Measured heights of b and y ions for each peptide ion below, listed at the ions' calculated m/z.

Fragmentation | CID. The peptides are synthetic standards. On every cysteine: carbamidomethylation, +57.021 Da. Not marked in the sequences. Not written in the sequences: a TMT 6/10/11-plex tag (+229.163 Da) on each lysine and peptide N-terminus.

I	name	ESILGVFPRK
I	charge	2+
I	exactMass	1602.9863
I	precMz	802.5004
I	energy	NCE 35
> "359.21","35" "b1"
> "376.28","41" "y1"
> "438.29","1" "y5^2"
> "446.24","54" "b2"
> "466.80","3" "y6^2"
> "523.34","5" "y7^2"
> "532.38","7" "y2"
> "559.33","70" "b3"
> "579.88","6" "y8^2"
> "614.87","19" "b9^2"
> "623.40","64" "y9^2"
> "629.43","38" "y3"
> "672.41","65" "b4"
> "729.43","56" "b5"
> "776.50","56" "y4"
> "828.50","57" "b6"
> "875.57","19" "y5"
> "932.59","100" "y6"
> "975.57","40" "b7"
> "1045.67","82" "y7"
> "1072.62","2" "b8"
> "1158.76","19" "y8"
> "1228.73","27" "b9"
> "1245.79","53" "y9"
//

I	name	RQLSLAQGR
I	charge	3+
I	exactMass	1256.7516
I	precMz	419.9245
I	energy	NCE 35
> "175.12","20" "y1"
> "180.60","1" "y3^2"
> "193.64","19" "b1^2"
> "216.12","4" "y4^2"
> "232.14","12" "y2"
> "257.67","28" "b2^2"
> "272.66","3" "y5^2"
> "314.21","12" "b3^2"
> "316.18","2" "y6^2"
> "357.73","36" "b4^2"
> "360.20","45" "y3"
> "386.27","25" "b1"
> "431.24","100" "y4"
> "436.75","4" "y8^2"
> "449.79","61" "b6^2"
> "513.82","68" "b7^2"
> "514.33","43" "b2"
> "542.33","94" "b8^2"
> "544.32","57" "y5"
> "627.41","1" "b3"
> "631.35","42" "y6"
> "714.45","3" "b4"
> "744.44","16" "y7"
> "827.53","2" "b5"
> "872.49","5" "y8"
> "898.57","4" "b6"
//

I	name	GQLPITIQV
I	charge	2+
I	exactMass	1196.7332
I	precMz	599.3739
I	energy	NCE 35
> "246.14","14" "y2"
> "359.23","3" "y3"
> "415.25","11" "b2"
> "460.28","7" "y4"
> "528.33","100" "b3"
> "573.36","3" "y5"
> "670.41","8" "y6"
> "738.47","14" "b5"
> "783.50","1" "y7"
> "839.52","10" "b6"
> "952.60","42" "b7"
//

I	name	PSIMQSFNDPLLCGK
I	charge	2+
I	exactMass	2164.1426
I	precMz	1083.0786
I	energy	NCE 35
> "376.28","2" "y1"
> "414.26","4" "b2"
> "433.30","4" "y2"
> "527.34","8" "b3"
> "593.33","11" "y3"
> "658.38","8" "b4"
> "706.41","7" "y4"
> "786.44","11" "b5"
> "819.50","2" "y5"
> "873.47","7" "b6"
> "916.55","100" "y6"
> "1020.54","5" "b7"
> "1031.58","6" "y7"
> "1134.58","7" "b8"
> "1145.62","5" "y8"
> "1249.61","77" "b9"
> "1292.69","4" "y9"
> "1379.72","9" "y10"
> "1459.75","4" "b11"
> "1507.78","3" "y11"
> "1572.83","4" "b12"
> "1638.82","6" "y12"
> "1732.86","2" "b13"
> "1751.90","1" "y13"
//

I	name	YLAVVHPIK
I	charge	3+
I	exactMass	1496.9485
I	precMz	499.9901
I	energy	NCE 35
> "293.71","34" "y3^2"
> "362.24","20" "y4^2"
> "376.28","32" "y1"
> "393.23","1" "b1"
> "411.77","1" "y5^2"
> "456.78","70" "b6^2"
> "489.36","12" "y2"
> "505.31","2" "b7^2"
> "506.32","2" "b2"
> "561.85","1" "b8^2"
> "577.35","8" "b3"
> "586.41","100" "y3"
> "676.42","30" "b4"
> "723.47","4" "y4"
> "775.49","71" "b5"
> "912.55","11" "b6"
//

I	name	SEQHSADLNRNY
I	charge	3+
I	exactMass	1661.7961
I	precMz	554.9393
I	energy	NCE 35
> "182.08","2" "y1"
> "296.12","2" "y2"
> "317.20","3" "b1"
> "356.18","53" "b4^2"
> "397.69","2" "y6^2"
> "399.70","100" "b5^2"
> "433.21","2" "y7^2"
> "435.22","24" "b6^2"
> "446.24","76" "b2"
> "452.23","8" "y3"
> "476.73","11" "y8^2"
> "492.73","64" "b7^2"
> "545.26","28" "y9^2"
> "566.27","20" "y4"
> "574.30","80" "b3"
> "606.30","6" "b9^2"
> "609.29","18" "y10^2"
> "679.35","47" "y5"
> "684.35","9" "b10^2"
> "711.36","11" "b4"
> "741.37","17" "b11^2"
> "794.38","45" "y6"
> "865.42","58" "y7"
> "952.45","53" "y8"
//

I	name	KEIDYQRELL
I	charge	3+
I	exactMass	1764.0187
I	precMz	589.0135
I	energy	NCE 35
> "294.22","4" "b1^2"
> "358.74","25" "b2^2"
> "415.28","9" "b3^2"
> "472.79","100" "b4^2"
> "530.33","3" "y4"
> "554.33","13" "b5^2"
> "618.36","16" "b6^2"
> "658.39","3" "y5"
> "696.41","1" "b7^2"
> "716.47","1" "b2"
> "760.93","3" "b8^2"
> "817.47","4" "b9^2"
> "821.45","51" "y6"
> "936.48","8" "y7"
> "1049.56","7" "y8"
> "1178.61","3" "y9"
//

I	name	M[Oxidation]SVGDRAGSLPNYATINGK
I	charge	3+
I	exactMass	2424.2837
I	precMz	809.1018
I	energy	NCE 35
> "433.30","20" "y2"
> "547.34","60" "y3"
> "660.42","40" "y4"
> "735.35","20" "b5"
> "761.47","40" "y5"
> "832.51","40" "y6"
> "845.98","100" "y14^2"
> "883.44","20" "b15^2"
> "981.53","20" "y17^2"
> "1025.05","40" "y18^2"
//

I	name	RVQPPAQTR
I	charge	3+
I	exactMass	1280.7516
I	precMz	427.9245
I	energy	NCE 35
> "175.12","60" "y1"
> "193.64","12" "b1^2"
> "243.17","8" "b2^2"
> "276.17","15" "y2"
> "286.66","15" "y5^2"
> "307.20","30" "b3^2"
> "335.19","58" "y6^2"
> "355.73","20" "b4^2"
> "386.27","22" "b1"
> "399.22","32" "y7^2"
> "404.23","48" "y3"
> "439.77","45" "b6^2"
> "448.75","12" "y8^2"
> "475.26","20" "y4"
> "485.34","25" "b2"
> "503.80","100" "b7^2"
> "554.33","70" "b8^2"
> "572.32","52" "y5"
> "613.40","12" "b3"
> "669.37","43" "y6"
//

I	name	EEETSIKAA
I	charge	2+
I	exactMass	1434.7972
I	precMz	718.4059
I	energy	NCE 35
> "359.21","15" "b1"
> "359.74","2" "y5^2"
> "474.78","1" "y7^2"
> "488.26","20" "b2"
> "518.35","25" "y3"
> "617.30","27" "b3"
> "631.43","12" "y4"
> "638.36","100" "b7^2"
> "673.88","99" "b8^2"
> "805.38","11" "b5"
> "819.51","22" "y6"
> "918.46","14" "b6"
> "948.56","18" "y7"
> "1077.60","15" "y8"
//

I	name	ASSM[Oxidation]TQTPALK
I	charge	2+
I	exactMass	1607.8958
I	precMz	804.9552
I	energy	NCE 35
> "376.28","40" "y1"
> "489.36","20" "y2"
> "657.45","100" "y4"
> "758.50","40" "y5"
> "851.41","20" "b6"
> "952.46","40" "b7"
> "1233.63","20" "b10"
//

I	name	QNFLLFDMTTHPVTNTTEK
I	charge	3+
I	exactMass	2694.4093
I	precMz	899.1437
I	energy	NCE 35
> "358.23","2" "b1"
> "376.28","19" "y1"
> "472.27","3" "b2"
> "505.32","6" "y2"
> "511.29","2" "y7^2"
> "559.82","8" "y8^2"
> "606.37","9" "y3"
> "619.34","18" "b3"
> "678.87","5" "y10^2"
> "707.41","9" "y4"
> "729.39","4" "y11^2"
> "732.42","18" "b4"
> "789.40","24" "b11^2"
> "794.91","23" "y12^2"
> "821.46","15" "y5"
> "845.51","21" "b5"
> "852.43","13" "y13^2"
> "887.46","13" "b13^2"
> "922.50","22" "y6"
> "925.96","4" "y14^2"
> "937.99","4" "b14^2"
> "982.50","5" "y15^2"
> "992.58","11" "b6"
> "995.01","4" "b15^2"
> "1021.57","11" "y7"
> "1039.05","4" "y16^2"
> "1045.53","6" "b16^2"
> "1096.06","3" "b17^2"
> "1107.60","30" "b7"
> "1112.58","3" "y17^2"
> "1118.63","100" "y8"
> "1160.58","10" "b18^2"
> "1169.60","6" "y18^2"
> "1238.64","9" "b8"
> "1255.68","6" "y9"
> "1339.69","9" "b9"
> "1356.73","3" "y10"
> "1440.74","13" "b10"
> "1457.78","1" "y11"
> "1577.80","6" "b11"
//

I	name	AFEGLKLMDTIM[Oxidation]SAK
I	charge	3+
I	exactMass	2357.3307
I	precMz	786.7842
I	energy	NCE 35
> "376.28","15" "y1"
> "534.34","10" "y3"
> "552.84","10" "b6^2"
> "577.32","5" "b3"
> "609.39","15" "b7^2"
> "674.91","20" "b8^2"
> "681.38","10" "y4"
> "732.42","100" "b9^2"
> "747.42","5" "b5"
> "839.49","20" "b11^2"
> "891.52","5" "y12^2"
> "895.51","15" "y6"
> "913.00","5" "b12^2"
> "956.52","5" "b13^2"
> "992.04","5" "b14^2"
> "1029.57","5" "y14^2"
//

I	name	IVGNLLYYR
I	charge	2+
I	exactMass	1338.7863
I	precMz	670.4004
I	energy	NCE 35
> "338.18","5" "y2"
> "343.25","45" "b1"
> "364.21","3" "y5^2"
> "442.32","22" "b2"
> "499.34","7" "b3"
> "501.25","11" "y3"
> "613.39","21" "b4"
> "614.33","13" "y4"
> "726.47","43" "b5"
> "727.41","16" "y5"
> "839.56","70" "b6"
> "841.46","8" "y6"
> "898.48","51" "y7"
> "997.55","100" "y8"
> "1002.62","45" "b7"
> "1165.68","19" "b8"
//